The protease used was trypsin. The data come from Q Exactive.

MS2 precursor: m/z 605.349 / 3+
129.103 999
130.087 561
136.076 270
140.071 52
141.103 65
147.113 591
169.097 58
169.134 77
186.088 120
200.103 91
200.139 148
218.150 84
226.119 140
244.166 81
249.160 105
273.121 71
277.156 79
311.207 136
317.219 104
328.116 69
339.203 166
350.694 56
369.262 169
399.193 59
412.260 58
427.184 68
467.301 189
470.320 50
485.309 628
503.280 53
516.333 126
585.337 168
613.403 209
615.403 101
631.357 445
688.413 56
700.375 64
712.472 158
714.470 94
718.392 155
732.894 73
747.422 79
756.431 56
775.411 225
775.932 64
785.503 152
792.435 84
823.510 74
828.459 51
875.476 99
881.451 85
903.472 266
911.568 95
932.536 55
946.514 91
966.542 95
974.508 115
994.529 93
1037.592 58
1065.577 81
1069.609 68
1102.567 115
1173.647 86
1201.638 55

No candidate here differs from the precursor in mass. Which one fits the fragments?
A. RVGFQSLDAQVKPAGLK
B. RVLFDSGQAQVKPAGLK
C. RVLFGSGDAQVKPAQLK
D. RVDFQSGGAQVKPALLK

Answer: B (RVLFDSGQAQVKPAGLK).

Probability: 99%
Fragment annotation: 129.103: y1-H2O, 485.309: y5, 147.113: y1, 130.087: y1-NH3, 631.357: b5, 903.472: b8, 775.411: b7, 613.403: y6, 369.262: b3, 339.203: int. PAGL, 712.472: y7, 718.392: b6, 226.119: int. PAG, 516.333: b4, 186.088: int. GQ, 1102.567: b10, 974.508: b9, 317.219: y3, 875.476: a8, 911.568: y9, 200.103: int. QA, 946.514: a9, 1173.647: a11, 747.422: a7, 823.510: y8-NH3, 273.121: int. SGQ, 141.103: int. PA-CO, 700.375: b6-H2O, 169.097: int. PA, 412.260: y8-NH3++, 350.694: b6-H2O++, 1201.638: b11